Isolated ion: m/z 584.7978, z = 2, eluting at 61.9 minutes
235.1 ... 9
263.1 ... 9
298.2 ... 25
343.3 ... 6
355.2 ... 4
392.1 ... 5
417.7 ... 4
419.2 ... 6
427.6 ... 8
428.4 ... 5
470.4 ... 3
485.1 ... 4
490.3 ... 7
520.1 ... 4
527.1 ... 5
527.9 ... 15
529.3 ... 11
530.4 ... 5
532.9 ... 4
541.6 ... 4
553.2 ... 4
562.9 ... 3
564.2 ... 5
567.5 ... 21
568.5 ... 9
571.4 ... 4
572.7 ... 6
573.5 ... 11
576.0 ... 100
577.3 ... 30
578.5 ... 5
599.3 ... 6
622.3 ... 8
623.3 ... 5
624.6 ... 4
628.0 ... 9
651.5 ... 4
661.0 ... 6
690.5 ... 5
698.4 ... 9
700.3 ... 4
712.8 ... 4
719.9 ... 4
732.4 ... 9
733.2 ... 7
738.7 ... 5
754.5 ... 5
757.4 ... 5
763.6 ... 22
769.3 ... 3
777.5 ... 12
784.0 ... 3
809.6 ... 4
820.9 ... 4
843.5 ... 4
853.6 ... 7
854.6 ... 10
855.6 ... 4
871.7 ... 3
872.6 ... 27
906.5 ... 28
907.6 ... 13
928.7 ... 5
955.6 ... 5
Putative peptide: YVESLSAYAR[Label:13C(6)15N(4)], high
Modified residues: a heavy SILAC label on R10
Calculated mass: 1167.5800 Da
Error: +0.9 ppm
Matched intensity: 39%
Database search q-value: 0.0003
From protein: UvrABC system protein A (uvrA, P63382)
Position in protein: 55-64
Taxon: Staphylococcus aureus
Measured neutral mass: 1167.581 Da
Stretches of unproven order: Y1-V2, Y8-R10
Peak assignments:
mz,ion
235.1,a2
263.1,b2
392.1,b3
419.2,y3
490.3,y4
576.0,precursor-18^2
577.3,y5
690.5,y6
732.4,b7-18
777.5,y7
906.5,y8
907.6,y8 13C

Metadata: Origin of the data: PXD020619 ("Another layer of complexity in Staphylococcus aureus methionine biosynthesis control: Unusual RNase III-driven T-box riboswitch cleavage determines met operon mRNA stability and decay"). Origin (species): Staphylococcus aureus subsp. aureus str. Newman. For digestion, trypsin was used. Frag. method: CID. Expect fragment mass errors of up to 0.5 m/z.